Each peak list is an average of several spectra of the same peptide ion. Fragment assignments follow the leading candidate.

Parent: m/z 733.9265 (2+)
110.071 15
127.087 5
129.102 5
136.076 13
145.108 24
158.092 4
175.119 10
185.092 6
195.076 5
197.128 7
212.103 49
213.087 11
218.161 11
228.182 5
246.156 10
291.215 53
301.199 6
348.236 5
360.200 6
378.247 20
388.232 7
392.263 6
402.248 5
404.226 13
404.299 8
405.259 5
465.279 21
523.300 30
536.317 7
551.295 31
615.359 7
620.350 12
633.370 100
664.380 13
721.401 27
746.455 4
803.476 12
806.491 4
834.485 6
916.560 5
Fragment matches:
* 291.215 = y1 +K(itraq4)
* 378.247 = y2 +S
* 465.279 = y3 +S
* 536.317 = y4 +A
* 633.370 = y5 +P
* 746.455 = y6 +I
* 803.476 = y7 +G
* 916.560 = y8 +L
* 246.156 = b1 +(itraq4)-T
* 404.226 = b3 +TG
* 551.295 = b4 +F
* 664.380 = b5 +L
* 721.401 = b6 +G
* 834.485 = b7 +I
* 615.359 = y5-H2O
* 218.161 = a1
* 523.300 = a4
* 806.491 = a7
* 145.108 = intact tag
Best candidate: (itraq4)-TTGFLGIPASSK(itraq4)
Match probability: 99%
Mods: an iTRAQ 4-plex tag on the N-terminus and an iTRAQ 4-plex tag on K12
Calculated mass: 1465.8384 Da

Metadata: Sample origin: Plasmodium falciparum. These are HCD spectra.